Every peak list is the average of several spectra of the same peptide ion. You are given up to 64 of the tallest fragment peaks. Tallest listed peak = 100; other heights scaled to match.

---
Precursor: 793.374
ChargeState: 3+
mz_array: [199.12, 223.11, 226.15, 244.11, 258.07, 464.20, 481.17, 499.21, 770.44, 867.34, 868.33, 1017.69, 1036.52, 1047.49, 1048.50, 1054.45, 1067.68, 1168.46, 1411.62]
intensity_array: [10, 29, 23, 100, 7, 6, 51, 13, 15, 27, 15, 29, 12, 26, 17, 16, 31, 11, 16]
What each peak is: 226.15 = y2-H2O, 244.11 = y2, 464.20 = b4-NH3, 481.17 = b4, 770.44 = y6, 867.34 = b8, 868.33 = b8 iso1, 1017.69 = y17^2, 1048.50 = y8, 1067.68 = y18^2
Best candidate: DEVHLTDGVSYNYN[Deamidated]C[Carbamidomethyl]RPIPK (prob. 65%); DEVHLTDGVSYN[Deamidated]YNC[Carbamidomethyl]RPIPK (prob. 25%)
The site of the modification is ambiguous.

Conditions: organism=Zea mays. Precursor fragmentation: HCD. Fragment masses are of low resolution, good to about 0.5 m/z.